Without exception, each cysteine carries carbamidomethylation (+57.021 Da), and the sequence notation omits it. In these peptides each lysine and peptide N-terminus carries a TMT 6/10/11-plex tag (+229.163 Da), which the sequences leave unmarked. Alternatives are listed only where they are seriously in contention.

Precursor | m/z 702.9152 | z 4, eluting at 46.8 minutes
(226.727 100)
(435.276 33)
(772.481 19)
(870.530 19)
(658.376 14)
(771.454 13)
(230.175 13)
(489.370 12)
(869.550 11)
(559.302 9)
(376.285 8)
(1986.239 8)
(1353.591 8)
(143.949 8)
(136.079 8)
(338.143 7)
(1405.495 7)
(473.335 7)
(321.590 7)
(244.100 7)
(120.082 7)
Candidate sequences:
1) DVDVIVTPTTGMTAPVIPPDALK [90%]
Molecular formula: C121[13C]8H216N26[15N]2O38S
Calculated mass: 2807.5760 Da
Mass error: +19.8 ppm
Bond coverage: 8 of 22
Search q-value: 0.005
Observed mass: 2807.632 Da
Order not shown by the fragments: D1-D3, T7-I17, P19-A21
Matched peaks: 376.285 y1, 489.370 y2, 772.481 y5, 869.550 y6, 435.276 y6++, 559.302 b3, 658.376 b4, 771.454 b5, 870.530 b6, 230.175 whole tag

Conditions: Sample species: Arabidopsis thaliana. Sample details: material: whole seedlings. Proteins were digested with trypsin. Recorded with HCD fragmentation (instrument: Q Exactive).